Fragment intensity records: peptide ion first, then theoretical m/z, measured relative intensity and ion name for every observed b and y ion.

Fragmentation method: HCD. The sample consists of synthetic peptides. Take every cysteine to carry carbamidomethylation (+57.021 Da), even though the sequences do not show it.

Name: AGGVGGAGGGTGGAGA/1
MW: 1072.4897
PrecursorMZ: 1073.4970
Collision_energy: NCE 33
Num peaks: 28
129.066 105 b2
147.076 226 y2
186.087 490 b3
218.114 185 y3
275.135 225 y4
285.156 283 b4
332.156 609 y5
342.177 301 b5
399.199 571 b6
433.204 534 y6
470.236 387 b7
490.226 529 y7
527.257 235 b8
547.247 461 y8
584.279 219 b9
604.269 999 y9
641.300 230 b10
675.306 317 y10
732.327 269 y11
742.348 247 b11
789.349 532 y12
799.369 150 b12
856.391 186 b13
888.417 50 y13
927.428 242 b14
945.438 105 y14
984.449 98 b15
1002.460 65 y15

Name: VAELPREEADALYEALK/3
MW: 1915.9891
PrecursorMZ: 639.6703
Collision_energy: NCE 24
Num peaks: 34
147.113 15 y1
171.113 256 b2
260.197 11 y2
300.155 146 b3
331.234 15 y3
368.716 8 y6(2+)
404.234 7 y7(2+)
413.239 40 b4
460.277 17 y4
461.748 3 y8(2+)
462.743 8 b8(2+)
497.266 3 y9(2+)
498.261 10 b9(2+)
555.775 27 b10(2+)
591.293 32 b11(2+)
623.340 84 y5
647.836 6 b12(2+)
704.359 10 y12(2+)
736.424 46 y6
752.886 556 y13(2+)
793.888 4 b14(2+)
795.436 4 b7
807.461 34 y7
809.428 251 y14(2+)
829.407 7 b15(2+)
873.949 999 y15(2+)
909.468 513 y16(2+)
922.488 30 y8
924.479 9 b8
993.525 13 y9
995.516 12 b9
1110.543 14 b10
1181.580 19 b11
1294.664 3 b12

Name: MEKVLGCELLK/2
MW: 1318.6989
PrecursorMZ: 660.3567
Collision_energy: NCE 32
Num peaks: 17
147.113 307 y1
260.197 160 y2
261.090 195 b2
373.281 136 y3
389.185 163 b3
488.254 450 b4
502.324 34 y4
530.315 420 y9(2+)
594.836 78 y10(2+)
601.338 165 b5
658.359 58 b6
662.354 63 y5
719.376 577 y6
832.460 999 y7
931.528 698 y8
947.432 80 b8
1059.623 201 y9

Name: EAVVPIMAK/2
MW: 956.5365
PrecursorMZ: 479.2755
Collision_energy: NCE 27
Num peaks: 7
201.087 85 b2
280.167 90 y5(2+)
300.155 142 b3
349.190 97 y3
559.327 999 y5
658.396 217 y6
757.464 127 y7

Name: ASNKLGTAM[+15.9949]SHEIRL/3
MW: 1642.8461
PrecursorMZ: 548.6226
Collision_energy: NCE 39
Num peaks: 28
132.102 279 y1
159.076 431 b2
273.119 86 b3
288.203 571 y2
334.198 580 y5(2+)
377.714 321 y6(2+)
401.214 86 b4
401.287 968 y3
451.232 208 y7(2+)
486.750 249 y8(2+)
514.298 294 b5
530.330 999 y4
537.274 189 y9(2+)
557.769 37 b11(2+)
565.785 578 y10(2+)
571.320 40 b6
622.327 263 y11(2+)
667.389 714 y5
672.367 57 b7
686.374 67 y12(2+)
743.396 66 y13(2+)
743.405 66 b8
754.421 992 y6
901.456 169 y7
972.493 88 y8
1073.541 34 y9
1130.562 123 y10
1243.646 31 y11

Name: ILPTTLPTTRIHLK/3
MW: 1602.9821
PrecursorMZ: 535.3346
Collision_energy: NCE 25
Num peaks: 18
147.113 11 y1
227.175 156 b2
260.197 11 y2
324.228 1 b3
397.256 3 y3
483.298 28 y8(2+)
510.340 1 y4
539.840 12 y9(2+)
590.364 79 y10(2+)
640.888 82 y11(2+)
689.414 999 y12(2+)
745.956 12 y13(2+)
837.508 2 b8
868.536 1 y7
965.589 31 y8
1078.673 2 y9
1179.721 4 y10
1280.769 1 y11

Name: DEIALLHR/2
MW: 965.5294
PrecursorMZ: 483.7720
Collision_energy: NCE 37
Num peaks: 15
175.119 326 y1
245.077 763 b2
269.677 36 y4(2+)
305.195 39 y5(2+)
312.178 172 y2
358.161 159 b3
361.737 16 y6(2+)
425.262 305 y3
426.259 47 y7(2+)
429.198 66 b4
538.346 435 y4
542.282 9 b5
609.383 999 y5
722.467 324 y6
851.510 6 y7

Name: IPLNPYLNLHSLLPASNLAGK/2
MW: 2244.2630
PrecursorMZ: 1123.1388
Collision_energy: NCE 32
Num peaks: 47
147.113 46 y1
204.134 134 y2
211.144 235 b2
275.171 191 y3
324.228 95 b3
388.255 119 y4
438.271 362 b4
502.298 88 y5
535.324 21 b5
589.330 144 y6
604.343 15 y12(2+)
631.848 47 b11(2+)
660.367 69 y7
688.390 71 b12(2+)
698.387 168 b6
744.932 79 b13(2+)
757.420 999 y8
774.449 23 y15(2+)
793.459 17 b14(2+)
811.471 69 b7
828.977 20 b15(2+)
870.504 214 y9
872.493 27 b16(2+)
904.507 290 y17(2+)
925.514 80 b8
929.515 89 b17(2+)
961.528 130 y18(2+)
983.588 86 y10
986.057 58 b18(2+)
1018.070 29 y19(2+)
1021.575 45 b19(2+)
1038.598 55 b9
1050.086 17 b20(2+)
1066.597 193 y20(2+)
1070.620 192 y11
1175.657 94 b10
1207.679 252 y12
1262.689 87 b11
1320.763 66 y13
1375.773 191 b12
1434.806 127 y14
1488.857 307 b13
1547.890 76 y15
1656.947 15 b15
1710.954 20 y16
1808.006 158 y17
1922.049 22 y18